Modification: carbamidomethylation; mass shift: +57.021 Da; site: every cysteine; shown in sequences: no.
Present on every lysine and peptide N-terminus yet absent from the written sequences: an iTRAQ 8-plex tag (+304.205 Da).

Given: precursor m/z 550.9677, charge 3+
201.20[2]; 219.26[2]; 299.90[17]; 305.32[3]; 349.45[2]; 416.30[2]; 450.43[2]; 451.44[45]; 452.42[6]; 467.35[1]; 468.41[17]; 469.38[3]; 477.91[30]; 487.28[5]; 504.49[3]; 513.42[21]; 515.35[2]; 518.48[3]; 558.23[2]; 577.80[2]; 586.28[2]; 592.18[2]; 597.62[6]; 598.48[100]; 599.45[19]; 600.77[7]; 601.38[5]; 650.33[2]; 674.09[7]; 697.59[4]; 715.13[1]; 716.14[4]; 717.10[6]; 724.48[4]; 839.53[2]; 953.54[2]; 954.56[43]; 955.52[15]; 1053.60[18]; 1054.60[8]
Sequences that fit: {"YAGQDDVFK": 0.99}
Mods: only the fixed ones | Precursor mass error: -3.7 ppm | Bond coverage: 6 of 8 | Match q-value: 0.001 | Protein match: Kinesin family member 13B (Kif13b, A0ABK0LK29) | Protein positions: 147-155 | Measured neutral mass: 1649.881 Da | Residues the ladder does not order: A2-Q4
Fragment ions: y1+ at 451.44, y2+ at 598.48, y2++ at 299.90, y3+ at 697.59, y3++ at 349.45, b1+ at 468.41, b4+ at 724.48, b5+ at 839.53, b6+ at 954.56, b6++ at 477.91, b7+ at 1053.60, b7-H2O++ at 518.48, y1+ isotope at 452.42, b1+ isotope at 469.38, y2+ isotope at 599.45, b6+ isotope at 955.52, b7+ isotope at 1054.60

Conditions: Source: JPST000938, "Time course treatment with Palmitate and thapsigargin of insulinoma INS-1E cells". The biological material was derived from Rattus rattus. Cleavage enzyme: trypsin. Recorded with CID fragmentation (instrument: LTQ Orbitrap Velos). Fragment m/z values are accurate only to about 0.5.